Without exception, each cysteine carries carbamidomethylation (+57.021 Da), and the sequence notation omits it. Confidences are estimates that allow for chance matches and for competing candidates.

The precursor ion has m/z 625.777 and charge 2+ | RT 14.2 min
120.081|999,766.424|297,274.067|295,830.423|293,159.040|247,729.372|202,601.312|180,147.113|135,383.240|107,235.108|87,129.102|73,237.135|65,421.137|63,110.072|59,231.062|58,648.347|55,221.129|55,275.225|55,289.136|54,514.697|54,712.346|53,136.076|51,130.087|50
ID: (carb)-DDFTQAM(ox)HVK
Reliability: fairly high, 90%
PTMs: carbamylation on the N-terminus and oxidation on M7; Molecular formula: C52H79N15O19S; Theoretical neutral mass: 1249.5397 Da; Explained intensity: 87%; From protein: Leucine-rich PPR motif-containing protein, mitochondrial (Lrpprc, Q6PB66); Neutral mass: 1249.539 Da; Order not shown by the fragments: A6-M7, H8-V9
Fragment annotation:
- 110.072: H immonium
- 120.081: F immonium
- 129.102: y(1)-H2O
- 130.087: y(1)-NH3
- 147.113: y(1)
- 159.040: b(1)
- 237.135: int. HV
- 274.067: b(2)
- 383.240: y(3)
- 421.137: b(3)
- 601.312: y(5)
- 712.346: y(6)-NH3
- 729.372: y(6)
- 766.424: y(7)-CH4SO
- 830.423: y(7)

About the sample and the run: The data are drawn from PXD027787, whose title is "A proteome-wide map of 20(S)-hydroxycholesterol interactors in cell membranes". Organism of origin: Mus musculus. Sample details: strain: NIH3T3; material: cell lysate; extract: biotinylated 20(S)-hydroxycholesterol probe pulldown. The digestion used trypsin. Fragmentation = HCD.